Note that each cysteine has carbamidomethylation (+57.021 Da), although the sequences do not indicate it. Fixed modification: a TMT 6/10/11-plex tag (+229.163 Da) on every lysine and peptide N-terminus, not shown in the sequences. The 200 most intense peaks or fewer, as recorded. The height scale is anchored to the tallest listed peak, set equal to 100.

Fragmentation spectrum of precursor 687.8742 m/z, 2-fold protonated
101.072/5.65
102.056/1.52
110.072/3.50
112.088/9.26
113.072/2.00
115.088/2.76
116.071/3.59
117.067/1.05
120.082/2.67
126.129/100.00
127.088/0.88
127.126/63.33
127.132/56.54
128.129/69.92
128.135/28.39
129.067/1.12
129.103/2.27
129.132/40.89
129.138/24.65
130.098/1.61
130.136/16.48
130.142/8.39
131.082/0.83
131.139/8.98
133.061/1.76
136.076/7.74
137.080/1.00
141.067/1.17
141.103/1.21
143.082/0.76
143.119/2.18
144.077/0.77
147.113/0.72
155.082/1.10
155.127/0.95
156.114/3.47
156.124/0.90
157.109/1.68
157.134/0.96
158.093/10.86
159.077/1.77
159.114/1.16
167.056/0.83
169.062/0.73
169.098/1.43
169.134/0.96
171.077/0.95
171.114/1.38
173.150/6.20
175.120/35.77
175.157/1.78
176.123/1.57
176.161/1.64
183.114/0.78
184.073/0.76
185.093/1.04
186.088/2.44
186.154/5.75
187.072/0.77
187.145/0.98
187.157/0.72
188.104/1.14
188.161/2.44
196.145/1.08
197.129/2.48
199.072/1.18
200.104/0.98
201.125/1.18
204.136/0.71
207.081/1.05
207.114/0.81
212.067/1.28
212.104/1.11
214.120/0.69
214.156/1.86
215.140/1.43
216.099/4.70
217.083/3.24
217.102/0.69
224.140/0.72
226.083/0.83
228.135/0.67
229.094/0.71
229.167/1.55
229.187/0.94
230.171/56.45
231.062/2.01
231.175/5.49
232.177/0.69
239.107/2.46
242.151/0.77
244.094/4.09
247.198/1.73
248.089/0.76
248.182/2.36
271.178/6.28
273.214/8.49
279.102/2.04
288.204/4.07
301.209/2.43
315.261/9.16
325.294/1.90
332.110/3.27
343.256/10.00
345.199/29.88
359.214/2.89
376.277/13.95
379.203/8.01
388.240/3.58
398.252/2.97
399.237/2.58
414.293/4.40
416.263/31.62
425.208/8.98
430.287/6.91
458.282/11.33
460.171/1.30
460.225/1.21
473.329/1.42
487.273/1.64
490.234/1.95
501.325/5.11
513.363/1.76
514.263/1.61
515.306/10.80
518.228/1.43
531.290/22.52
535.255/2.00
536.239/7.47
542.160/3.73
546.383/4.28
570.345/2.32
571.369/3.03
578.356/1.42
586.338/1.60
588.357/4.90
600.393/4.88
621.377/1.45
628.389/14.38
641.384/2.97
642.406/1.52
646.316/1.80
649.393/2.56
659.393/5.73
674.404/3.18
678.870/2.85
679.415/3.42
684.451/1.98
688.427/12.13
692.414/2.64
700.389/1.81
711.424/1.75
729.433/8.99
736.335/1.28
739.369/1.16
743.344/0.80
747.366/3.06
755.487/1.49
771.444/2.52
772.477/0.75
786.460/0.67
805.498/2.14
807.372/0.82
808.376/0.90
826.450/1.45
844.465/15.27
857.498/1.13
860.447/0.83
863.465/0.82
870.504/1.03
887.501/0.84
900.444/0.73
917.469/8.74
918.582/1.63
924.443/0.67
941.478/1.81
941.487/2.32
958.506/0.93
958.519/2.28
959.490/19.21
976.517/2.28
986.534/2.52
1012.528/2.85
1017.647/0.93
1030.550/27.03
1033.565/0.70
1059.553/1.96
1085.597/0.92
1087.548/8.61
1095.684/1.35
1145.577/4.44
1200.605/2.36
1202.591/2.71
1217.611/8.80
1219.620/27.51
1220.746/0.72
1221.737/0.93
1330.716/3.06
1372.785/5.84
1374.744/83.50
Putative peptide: DIGLTDDQIR (confidence 0.99)
Monoisotopic mass: 1373.7353 Da
Mass error: -1.1 ppm
Bonds covered: 9 of 9
Precursor neutral mass: 1373.734 Da
Order taken from the database: none
Interpreted peaks:
imm. Q	101.072
imm. R-NH3	112.088
reporter	126.129
reporter	127.126
reporter	127.132
reporter	128.129
reporter	128.135
reporter	129.132
reporter	129.138
reporter	130.136
reporter	130.142
reporter	131.139
y1-H2O	157.109
y1-NH3	158.093
y1	175.120
y1 isotope	176.123
tag ion	230.171
tag ion isotope	231.175
tag ion 2nd isotope	232.177
y2-NH3	271.178
y2	288.204
internal TDD	332.110
b1	345.199
y3-H2O	398.252
y3-NH3	399.237
y3	416.263
a2	430.287
b2	458.282
internal TDDQ	460.171
y4-NH3	514.263
b3	515.306
y4	531.290
a4	600.393
b4	628.389
y5	646.316
precursor-H2O(2+)	678.870
b5-H2O	711.424
b5	729.433
y6	747.366
b6-H2O	826.450
b6	844.465
y7	860.447
y8-NH3	900.444
y8	917.469
b7-H2O	941.478
b7	959.490
y9	1030.550
a8	1059.553
b8	1087.548
precursor	1374.744

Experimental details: Biological source: Cupriavidus necator H16. Recorded for this sample: strain: H16; material: cells. Enzyme: trypsin. Instrument | Q Exactive. Processing: isotope clusters collapsed and converted to charge 1; other peaks left as measured.